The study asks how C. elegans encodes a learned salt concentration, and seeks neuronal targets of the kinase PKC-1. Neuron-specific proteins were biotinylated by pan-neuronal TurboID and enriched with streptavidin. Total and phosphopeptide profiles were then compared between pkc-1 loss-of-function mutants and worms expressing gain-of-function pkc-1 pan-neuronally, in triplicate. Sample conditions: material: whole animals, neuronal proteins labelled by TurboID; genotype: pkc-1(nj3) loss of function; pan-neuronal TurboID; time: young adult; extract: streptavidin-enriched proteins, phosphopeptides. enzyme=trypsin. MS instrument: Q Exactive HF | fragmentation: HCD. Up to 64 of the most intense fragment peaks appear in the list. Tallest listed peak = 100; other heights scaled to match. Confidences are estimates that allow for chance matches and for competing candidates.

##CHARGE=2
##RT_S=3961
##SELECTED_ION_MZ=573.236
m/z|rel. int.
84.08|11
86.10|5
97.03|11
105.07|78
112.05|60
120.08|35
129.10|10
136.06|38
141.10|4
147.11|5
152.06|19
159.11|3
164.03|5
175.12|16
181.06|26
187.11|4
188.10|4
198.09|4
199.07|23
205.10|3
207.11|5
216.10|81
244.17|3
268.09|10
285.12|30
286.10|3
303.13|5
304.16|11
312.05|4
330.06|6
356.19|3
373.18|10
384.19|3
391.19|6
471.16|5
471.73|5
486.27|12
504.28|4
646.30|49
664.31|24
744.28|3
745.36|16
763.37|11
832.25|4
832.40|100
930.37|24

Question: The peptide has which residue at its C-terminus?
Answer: R (arginine).

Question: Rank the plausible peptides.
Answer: SQSVC(+57.02)LS(+79.97)ER
Match probability: 99%

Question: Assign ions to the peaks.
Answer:
  86.10 immonium L/I
  159.11 int(SV-CO)
  175.12 y1
  187.11 int(SV)
  188.10 a2
  198.09 b2-H2O
  199.07 b2-NH3
  216.10 b2
  285.12 b3-H2O
  286.10 b3-NH3
  303.13 b3
  304.16 y2
  373.18 y3-H3PO4
  384.19 b4-H2O
  471.16 y3
  486.27 y4-H3PO4
  646.30 y5-H3PO4
  744.28 y5
  745.36 y6-H3PO4
  832.40 y7-H3PO4
  930.37 y7

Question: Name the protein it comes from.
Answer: Ras-related protein rab-39 (rab-39, Q18969), residues 208 to 216.

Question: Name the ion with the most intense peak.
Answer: m/z 832.40 is labelled y7-H3PO4, which refers to the last 7 residues (SVCLSER), charge 1+ after loss of phosphoric acid.